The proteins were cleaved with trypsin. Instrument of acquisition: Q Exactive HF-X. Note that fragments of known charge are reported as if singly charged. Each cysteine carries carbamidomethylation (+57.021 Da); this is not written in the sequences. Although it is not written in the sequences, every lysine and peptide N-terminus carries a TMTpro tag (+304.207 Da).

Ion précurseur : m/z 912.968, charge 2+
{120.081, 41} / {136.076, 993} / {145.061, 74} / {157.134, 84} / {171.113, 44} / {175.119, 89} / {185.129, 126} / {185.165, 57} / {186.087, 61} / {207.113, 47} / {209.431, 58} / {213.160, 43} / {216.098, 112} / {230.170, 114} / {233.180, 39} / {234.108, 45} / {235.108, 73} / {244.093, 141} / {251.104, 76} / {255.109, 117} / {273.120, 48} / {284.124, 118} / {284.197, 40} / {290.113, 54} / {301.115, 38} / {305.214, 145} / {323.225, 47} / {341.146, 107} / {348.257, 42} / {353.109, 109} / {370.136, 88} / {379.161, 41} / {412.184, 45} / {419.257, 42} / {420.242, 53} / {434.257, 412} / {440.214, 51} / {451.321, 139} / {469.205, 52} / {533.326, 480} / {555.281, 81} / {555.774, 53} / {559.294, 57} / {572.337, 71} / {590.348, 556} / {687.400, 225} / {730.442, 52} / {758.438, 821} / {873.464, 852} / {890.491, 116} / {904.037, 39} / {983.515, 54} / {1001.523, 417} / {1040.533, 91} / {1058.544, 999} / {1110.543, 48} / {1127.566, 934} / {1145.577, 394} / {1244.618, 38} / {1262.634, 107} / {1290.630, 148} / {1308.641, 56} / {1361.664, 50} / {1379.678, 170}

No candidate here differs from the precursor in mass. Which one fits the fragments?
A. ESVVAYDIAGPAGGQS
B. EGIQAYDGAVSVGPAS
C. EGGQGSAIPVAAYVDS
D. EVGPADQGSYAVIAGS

Answer: D (EVGPADQGSYAVIAGS).

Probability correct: 0.99
Peak labels: 234.108 = y3+, 434.257 = b1+, 533.326 = b2+, 590.348 = b3+, 687.400 = b4+, 758.438 = b5+, 873.464 = b6+, 1001.523 = b7+, 1058.544 = b8+, 1145.577 = b9+, 1308.641 = b10+, 1379.678 = b11+, 145.061 = y2-H2O+, 216.098 = y3-H2O+, 572.337 = b3-H2O+, 983.515 = b7-H2O+, 1040.533 = b8-H2O+, 1127.566 = b9-H2O+, 1290.630 = b10-H2O+, 1361.664 = b11-H2O+, 730.442 = a5+, 157.134 = int. IA-CO, 171.113 = int. AV, 185.129 = int. IA, 185.165 = int. VI-CO, 186.087 = int. QG, 207.113 = int. YA-CO, 213.160 = int. VI, 235.108 = int. YA, 244.093 = int. DQ, 251.104 = int. SY, 255.109 = int. QGS-H2O, 273.120 = int. QGS, 284.124 = int. PAD, 284.197 = int. AVI, 301.115 = int. DQG, 341.146 = int. GPAD, 379.161 = int. GSYA, 412.184 = int. PADQ, 469.205 = int. PADQG, 136.076 = imm Y, 305.214 = cleaved tag